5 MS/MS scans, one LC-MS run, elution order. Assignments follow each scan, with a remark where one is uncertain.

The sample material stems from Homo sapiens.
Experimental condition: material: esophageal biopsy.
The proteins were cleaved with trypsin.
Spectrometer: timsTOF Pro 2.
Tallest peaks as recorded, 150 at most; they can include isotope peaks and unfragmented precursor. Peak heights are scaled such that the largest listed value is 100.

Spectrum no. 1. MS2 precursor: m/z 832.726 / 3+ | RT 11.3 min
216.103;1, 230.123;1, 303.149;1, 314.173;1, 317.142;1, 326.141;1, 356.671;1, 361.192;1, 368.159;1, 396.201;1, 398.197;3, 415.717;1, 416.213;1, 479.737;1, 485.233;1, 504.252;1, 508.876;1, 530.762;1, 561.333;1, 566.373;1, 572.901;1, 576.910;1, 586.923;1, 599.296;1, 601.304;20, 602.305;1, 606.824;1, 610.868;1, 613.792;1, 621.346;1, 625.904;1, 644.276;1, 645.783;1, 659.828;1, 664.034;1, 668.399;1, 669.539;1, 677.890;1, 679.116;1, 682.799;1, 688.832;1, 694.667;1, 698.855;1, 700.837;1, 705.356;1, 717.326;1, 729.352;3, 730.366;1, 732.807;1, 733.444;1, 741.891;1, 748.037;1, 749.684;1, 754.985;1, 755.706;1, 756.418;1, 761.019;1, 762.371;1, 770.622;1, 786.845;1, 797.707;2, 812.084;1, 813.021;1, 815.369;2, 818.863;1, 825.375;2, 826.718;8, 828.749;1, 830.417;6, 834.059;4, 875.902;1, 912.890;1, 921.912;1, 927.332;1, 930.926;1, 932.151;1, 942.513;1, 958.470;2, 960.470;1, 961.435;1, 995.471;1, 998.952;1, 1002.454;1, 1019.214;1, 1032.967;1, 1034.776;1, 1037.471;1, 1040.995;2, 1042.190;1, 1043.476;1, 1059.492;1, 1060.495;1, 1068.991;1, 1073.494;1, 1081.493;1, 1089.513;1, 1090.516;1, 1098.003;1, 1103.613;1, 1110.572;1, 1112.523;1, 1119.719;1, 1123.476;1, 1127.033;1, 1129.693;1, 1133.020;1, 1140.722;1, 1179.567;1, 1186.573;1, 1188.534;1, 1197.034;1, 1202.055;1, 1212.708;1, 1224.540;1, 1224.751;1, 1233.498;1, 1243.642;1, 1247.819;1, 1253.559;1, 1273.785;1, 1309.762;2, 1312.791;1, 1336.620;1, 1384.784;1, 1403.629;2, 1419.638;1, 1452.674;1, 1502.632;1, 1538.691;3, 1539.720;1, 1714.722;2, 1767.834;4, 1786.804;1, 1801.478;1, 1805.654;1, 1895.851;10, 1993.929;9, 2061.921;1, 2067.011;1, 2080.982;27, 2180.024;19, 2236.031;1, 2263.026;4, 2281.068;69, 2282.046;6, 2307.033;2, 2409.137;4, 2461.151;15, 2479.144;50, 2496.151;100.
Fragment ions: 317.142: b3+; 356.671: y7-NH3++; 398.197: b4-H2O+; 416.213: b4+; 479.737: y9++; 485.233: b5-H2O+; 504.252: y5+; 601.304: y6+; 602.305: y6+ 13C; 613.792: y12-H2O++; 729.352: y7+; 825.375: b9+; 826.718: precursor-H2O+++; 830.417: y8+; 875.902: b17-NH3++; 958.470: y9+; 1040.995: y20++; 1059.492: y10+; 1060.495: y10+ 13C; 1068.991: b21++; 1419.638: b14-H2O+; 1538.691: b15+; 1767.834: b17+; 1895.851: b18+; 1993.929: y19+; 2080.982: y20+; 2180.024: y21+; 2281.068: y22+; 2409.137: y23+
Possible identities: {"SQTVSHGGARE(me)QGQTQTQPGSGQR": 0.45, "SQTVSHGGAR(me)EQGQTQTQPGSGQR": 0.40}
Protein: Cornulin (CRNN, Q9UBG3)
Position in protein: 363-386

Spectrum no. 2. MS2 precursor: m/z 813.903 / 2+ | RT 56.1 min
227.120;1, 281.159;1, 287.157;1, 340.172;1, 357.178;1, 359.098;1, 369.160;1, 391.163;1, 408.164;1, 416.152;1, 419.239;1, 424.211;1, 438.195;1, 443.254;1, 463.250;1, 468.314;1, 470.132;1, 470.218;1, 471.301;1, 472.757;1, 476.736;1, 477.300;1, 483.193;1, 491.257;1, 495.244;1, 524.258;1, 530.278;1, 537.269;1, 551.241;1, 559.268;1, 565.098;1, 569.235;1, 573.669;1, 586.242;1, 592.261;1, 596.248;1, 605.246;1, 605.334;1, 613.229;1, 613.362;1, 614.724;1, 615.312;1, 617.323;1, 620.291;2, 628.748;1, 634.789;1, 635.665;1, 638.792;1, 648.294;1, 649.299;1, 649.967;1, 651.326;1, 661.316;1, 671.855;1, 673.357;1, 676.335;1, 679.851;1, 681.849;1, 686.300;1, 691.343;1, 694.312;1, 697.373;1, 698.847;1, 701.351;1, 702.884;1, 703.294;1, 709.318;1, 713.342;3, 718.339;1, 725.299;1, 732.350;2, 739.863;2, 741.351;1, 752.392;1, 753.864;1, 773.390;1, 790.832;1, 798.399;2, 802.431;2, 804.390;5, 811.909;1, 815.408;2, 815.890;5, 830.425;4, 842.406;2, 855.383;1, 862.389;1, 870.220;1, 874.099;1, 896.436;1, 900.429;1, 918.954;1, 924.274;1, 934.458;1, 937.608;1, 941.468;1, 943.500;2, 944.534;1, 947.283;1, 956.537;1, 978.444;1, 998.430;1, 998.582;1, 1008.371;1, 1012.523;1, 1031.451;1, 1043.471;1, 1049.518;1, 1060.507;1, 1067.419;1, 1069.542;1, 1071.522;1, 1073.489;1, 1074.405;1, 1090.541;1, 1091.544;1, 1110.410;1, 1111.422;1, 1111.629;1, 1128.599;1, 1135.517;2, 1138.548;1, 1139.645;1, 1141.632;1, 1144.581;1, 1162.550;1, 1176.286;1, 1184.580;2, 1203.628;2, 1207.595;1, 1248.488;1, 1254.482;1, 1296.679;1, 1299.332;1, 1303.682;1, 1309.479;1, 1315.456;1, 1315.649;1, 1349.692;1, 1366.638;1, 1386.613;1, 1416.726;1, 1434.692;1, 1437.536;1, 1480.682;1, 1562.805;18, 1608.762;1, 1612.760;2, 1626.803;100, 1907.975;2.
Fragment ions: none made
Possible identities: no peptide assigned

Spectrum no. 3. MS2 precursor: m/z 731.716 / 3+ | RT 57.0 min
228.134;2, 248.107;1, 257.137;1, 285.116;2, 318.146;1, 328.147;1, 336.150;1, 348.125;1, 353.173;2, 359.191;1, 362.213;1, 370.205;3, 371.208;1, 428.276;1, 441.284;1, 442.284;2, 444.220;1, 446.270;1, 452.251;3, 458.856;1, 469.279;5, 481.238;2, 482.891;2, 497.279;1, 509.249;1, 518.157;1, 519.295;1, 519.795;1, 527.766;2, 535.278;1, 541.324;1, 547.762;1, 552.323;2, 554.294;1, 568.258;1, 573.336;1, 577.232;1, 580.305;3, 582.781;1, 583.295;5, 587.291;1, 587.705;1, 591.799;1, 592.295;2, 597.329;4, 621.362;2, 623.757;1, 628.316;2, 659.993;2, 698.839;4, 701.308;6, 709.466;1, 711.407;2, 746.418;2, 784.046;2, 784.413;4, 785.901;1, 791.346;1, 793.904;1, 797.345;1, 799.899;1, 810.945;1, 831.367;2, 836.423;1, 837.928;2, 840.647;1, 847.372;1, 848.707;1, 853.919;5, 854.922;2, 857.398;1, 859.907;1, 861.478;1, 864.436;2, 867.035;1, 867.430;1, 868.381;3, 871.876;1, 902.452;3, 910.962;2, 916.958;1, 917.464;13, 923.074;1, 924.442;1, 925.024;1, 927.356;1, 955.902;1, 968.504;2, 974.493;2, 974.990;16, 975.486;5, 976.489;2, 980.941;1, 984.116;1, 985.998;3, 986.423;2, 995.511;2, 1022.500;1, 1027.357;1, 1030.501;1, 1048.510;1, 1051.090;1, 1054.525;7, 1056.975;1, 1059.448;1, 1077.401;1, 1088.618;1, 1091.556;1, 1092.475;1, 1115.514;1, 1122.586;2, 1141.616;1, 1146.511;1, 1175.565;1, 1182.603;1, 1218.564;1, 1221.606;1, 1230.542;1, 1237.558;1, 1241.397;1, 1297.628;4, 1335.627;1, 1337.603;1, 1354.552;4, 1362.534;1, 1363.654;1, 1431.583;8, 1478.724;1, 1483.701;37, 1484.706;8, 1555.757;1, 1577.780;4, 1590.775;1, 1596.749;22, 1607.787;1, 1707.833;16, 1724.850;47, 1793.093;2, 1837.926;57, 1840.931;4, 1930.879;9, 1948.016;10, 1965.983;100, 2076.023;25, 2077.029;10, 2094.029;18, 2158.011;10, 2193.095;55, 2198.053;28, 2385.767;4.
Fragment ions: 228.134: b2+; 370.205: internal-QQL; 371.208: internal-QQL 13C; 452.251: b4-NH3+; 469.279: b4+; 527.766: y9++; 580.305: b5-NH3+; 582.781: y10-H2O++; 591.799: y10++; 597.329: b5+; 698.839: y12++; 853.919: y15-H2O++; 910.962: y16-NH3++; 917.464: y8+; 974.493: y17-H2O++; 974.990: y17-NH3++; 975.486: y17-NH3++ 13C; 1054.525: y9+; 1122.586: b10-NH3+; 1182.603: y10+; 1297.628: y11+; 1483.701: y13+; 1484.706: y13+ 13C; 1707.833: y15-NH3+; 1724.850: y15+; 1837.926: y16+; 1948.016: y17-H2O+; 1965.983: y17+; 2076.023: y18-H2O+; 2077.029: y18-H2O+ 13C; 2094.029: y18+
Possible identities: {"VQQLQISVDQHGDNLK(fo)NTK": 0.70, "VQQLQISVDQHGDNLKNT(fo)K": 0.10, "VQQLQISVDQHGDNLKNTK(fo)": 0.10}
Protein: Keratin, type II cytoskeletal 4 (KRT4, P19013)
Position in protein: 334-352

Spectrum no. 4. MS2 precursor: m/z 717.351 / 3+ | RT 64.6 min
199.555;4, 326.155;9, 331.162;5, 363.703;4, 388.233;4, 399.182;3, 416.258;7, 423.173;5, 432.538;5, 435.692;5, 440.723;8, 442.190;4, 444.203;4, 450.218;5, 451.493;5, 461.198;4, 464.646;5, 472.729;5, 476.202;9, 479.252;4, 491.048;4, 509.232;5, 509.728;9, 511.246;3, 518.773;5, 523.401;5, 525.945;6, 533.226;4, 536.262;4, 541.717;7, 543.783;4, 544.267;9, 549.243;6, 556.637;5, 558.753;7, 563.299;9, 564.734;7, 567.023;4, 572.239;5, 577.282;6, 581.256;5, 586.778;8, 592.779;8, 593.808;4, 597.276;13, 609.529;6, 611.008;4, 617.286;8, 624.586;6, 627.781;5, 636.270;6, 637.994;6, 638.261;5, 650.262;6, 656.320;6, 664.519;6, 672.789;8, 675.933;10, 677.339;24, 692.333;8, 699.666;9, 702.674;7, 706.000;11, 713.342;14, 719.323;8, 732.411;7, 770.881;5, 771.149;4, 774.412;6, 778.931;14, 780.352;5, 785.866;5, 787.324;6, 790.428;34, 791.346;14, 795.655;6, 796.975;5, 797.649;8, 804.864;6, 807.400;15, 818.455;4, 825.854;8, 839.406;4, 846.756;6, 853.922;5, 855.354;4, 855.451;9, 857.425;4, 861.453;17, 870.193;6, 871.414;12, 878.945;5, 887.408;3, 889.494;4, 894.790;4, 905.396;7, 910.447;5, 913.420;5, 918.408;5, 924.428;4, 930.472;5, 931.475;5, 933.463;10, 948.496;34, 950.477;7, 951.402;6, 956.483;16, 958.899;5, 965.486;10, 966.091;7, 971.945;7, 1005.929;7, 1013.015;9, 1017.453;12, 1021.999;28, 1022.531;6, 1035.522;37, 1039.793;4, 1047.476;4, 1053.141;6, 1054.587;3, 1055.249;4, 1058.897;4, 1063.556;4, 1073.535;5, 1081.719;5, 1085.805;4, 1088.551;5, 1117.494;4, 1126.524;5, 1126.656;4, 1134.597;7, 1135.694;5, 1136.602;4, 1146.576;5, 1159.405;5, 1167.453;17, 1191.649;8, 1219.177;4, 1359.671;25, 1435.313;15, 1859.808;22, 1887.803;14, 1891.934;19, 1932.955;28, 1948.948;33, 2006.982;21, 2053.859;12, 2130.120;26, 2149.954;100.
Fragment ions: 435.692: b9-H2O++; 444.203: internal-NLDT; 450.218: y4+; 549.243: b11-H2O++; 563.299: y5+; 677.339: y6+; 785.866: b16-NH3++; 790.428: y7+; 861.453: y8+; 930.472: y9-H2O+; 931.475: y9-H2O+ 13C; 948.496: y9+; 1035.522: y10+; 1134.597: y11+; 1891.934: y17+; 1948.948: y18+
Possible identities: {"GSGGEW(diox)KGPQVSSALNLDTSK": 0.65}

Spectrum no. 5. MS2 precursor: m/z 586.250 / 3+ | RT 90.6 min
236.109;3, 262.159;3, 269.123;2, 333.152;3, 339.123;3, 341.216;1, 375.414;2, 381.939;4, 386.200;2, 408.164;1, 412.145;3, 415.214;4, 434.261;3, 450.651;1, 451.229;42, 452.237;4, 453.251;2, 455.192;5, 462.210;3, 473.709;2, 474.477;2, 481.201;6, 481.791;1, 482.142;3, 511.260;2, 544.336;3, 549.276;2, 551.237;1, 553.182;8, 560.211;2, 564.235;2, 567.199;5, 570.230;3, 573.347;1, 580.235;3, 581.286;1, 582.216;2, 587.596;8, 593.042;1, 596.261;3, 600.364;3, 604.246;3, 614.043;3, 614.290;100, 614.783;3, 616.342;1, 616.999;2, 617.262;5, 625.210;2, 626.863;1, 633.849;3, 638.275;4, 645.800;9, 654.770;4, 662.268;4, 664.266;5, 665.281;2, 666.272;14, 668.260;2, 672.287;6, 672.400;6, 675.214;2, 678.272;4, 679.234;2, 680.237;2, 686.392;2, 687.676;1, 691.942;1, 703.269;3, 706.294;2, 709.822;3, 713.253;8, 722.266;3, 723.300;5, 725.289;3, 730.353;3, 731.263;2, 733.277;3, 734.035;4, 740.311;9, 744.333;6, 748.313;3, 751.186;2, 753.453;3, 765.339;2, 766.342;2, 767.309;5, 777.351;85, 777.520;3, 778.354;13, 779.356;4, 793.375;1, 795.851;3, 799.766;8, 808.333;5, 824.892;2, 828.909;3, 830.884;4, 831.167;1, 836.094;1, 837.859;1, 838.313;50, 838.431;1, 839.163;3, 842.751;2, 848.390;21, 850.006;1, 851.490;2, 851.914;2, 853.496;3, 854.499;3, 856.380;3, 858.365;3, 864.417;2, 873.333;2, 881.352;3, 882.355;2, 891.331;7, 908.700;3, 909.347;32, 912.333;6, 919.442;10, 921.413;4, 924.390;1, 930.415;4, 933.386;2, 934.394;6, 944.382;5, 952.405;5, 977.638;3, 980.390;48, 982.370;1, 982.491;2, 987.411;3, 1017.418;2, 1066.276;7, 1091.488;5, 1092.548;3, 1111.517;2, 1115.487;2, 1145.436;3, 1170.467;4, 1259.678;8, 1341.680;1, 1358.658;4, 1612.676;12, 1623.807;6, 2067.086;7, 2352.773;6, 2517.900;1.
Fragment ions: 451.229: y3+; 553.182: b6+; 580.235: precursor-H2O+++; 614.290: y4+; 638.275: a7+; 666.272: b7+; 672.287: y11++; 723.300: b8+; 777.351: y5+; 778.354: y5+ 13C; 779.356: y5+ 13C2; 838.313: b9+; 848.390: y6+; 881.352: a10+; 882.355: a10+ 13C; 891.331: b10-H2O+; 909.347: b10+; 919.442: y7+; 980.390: b11+; 1017.418: y8-NH3+; 1091.488: y9+
Possible identities: {"AAGDVDIGDAAYYFER, carrying an aluminium ion in place of three protons (+23.958 Da) at an undetermined site": 0.90}
Protein: Tumor-associated calcium signal transducer 2 (TACSTD2, P09758)
Position in protein: 213-228